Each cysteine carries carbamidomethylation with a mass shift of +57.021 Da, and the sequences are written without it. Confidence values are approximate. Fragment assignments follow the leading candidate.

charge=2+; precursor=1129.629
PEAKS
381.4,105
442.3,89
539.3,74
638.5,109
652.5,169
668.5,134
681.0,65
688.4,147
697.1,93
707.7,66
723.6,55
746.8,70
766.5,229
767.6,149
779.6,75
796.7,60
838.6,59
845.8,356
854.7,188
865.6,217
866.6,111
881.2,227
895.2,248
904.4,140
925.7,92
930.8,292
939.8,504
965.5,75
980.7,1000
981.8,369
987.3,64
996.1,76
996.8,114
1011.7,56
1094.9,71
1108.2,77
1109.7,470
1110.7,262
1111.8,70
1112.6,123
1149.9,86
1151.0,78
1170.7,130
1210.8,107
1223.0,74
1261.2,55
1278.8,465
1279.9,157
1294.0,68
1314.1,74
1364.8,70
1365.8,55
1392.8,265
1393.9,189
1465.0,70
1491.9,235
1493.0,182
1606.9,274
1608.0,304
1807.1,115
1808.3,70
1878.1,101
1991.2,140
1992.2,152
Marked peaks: 381.4 is y3; 652.5 is y6; 1149.9 is y11; 1278.8 is y12; 1393.9 is y13; 442.3 is b3; 539.3 is b4; 638.5 is b5; 766.5 is b6; 865.6 is b7; 980.7 is b8; 1109.7 is b9; 1392.8 is b12; 697.1 is b12²⁺; 1491.9 is b13; 1606.9 is b14; 854.7 is b15²⁺; 1807.1 is b16; 1878.1 is b17; 939.8 is b17²⁺; 1991.2 is b18; 996.1 is b18²⁺; 845.8 is b15-H2O²⁺; 1364.8 is a12; 981.8 is b8 isotope; 1110.7 is b9 isotope; 1151.0 is y11 isotope; 1279.9 is y12 isotope; 1608.0 is b14 isotope; 1992.2 is b18 isotope
Possible identities:
1. R[+10.0083]FQPVQVDEPSVVDTVAILK[+8.0142], 99%
Cleavages seen: 14 of 19; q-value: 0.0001; Protein match: ATP-dependent Clp protease ATP-binding subunit ClpC (clpC, Q99W78); Location: 333-352; Protein's organism: Staphylococcus aureus

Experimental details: organism=Staphylococcus aureus subsp. aureus str. Newman. Conditions of this sample: strain: Newman; material: cells; medium: chemically defined medium without methionine; treatment: methionine addition after methionine deprivation; dose: 10 mM methionine. Digested with trypsin. Low-resolution MS/MS; allow 0.5 m/z on fragment masses.